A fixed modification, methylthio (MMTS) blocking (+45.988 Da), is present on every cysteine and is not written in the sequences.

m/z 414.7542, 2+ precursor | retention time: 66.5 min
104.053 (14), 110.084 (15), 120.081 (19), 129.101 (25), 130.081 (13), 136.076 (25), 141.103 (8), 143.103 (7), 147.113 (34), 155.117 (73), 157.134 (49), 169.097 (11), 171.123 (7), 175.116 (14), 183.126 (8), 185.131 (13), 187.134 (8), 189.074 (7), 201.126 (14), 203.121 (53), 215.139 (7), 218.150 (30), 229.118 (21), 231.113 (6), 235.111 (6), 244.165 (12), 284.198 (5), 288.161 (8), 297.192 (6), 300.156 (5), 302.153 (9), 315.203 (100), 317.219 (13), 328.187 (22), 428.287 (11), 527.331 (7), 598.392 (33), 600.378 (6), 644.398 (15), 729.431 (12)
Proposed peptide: VMGLLPAK [high]
Molecular formula: C38H69N9O9S
Explained intensity: 49%
Cleavages seen: 6 of 7
Source protein: Fatty acid synthase (FASN, P12276)
Protein positions: 1617-1624
Taxon: Gallus gallus
Order taken from the database: G3-L4
Fragment assignments: 104.053 is M immonium, 129.101 is y1-H2O, 141.103 is int(PA-CO), 147.113 is y1, 169.097 is int(PA), 201.126 is y2-NH3, 203.121 is a2, 218.150 is y2, 284.198 is int(GLL), 297.192 is y3-H2O, 302.153 is int(MGL), 315.203 is y3, 428.287 is y4, 598.392 is y6, 729.431 is y7

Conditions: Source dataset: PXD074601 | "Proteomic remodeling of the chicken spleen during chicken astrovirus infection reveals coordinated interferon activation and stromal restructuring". The sample material stems from Gallus gallus. Sample conditions: strain: specific-pathogen-free White Leghorn; material: spleen; time: 4 days post-infection. Protease used: trypsin. What were the spectra measured on? Q Exactive.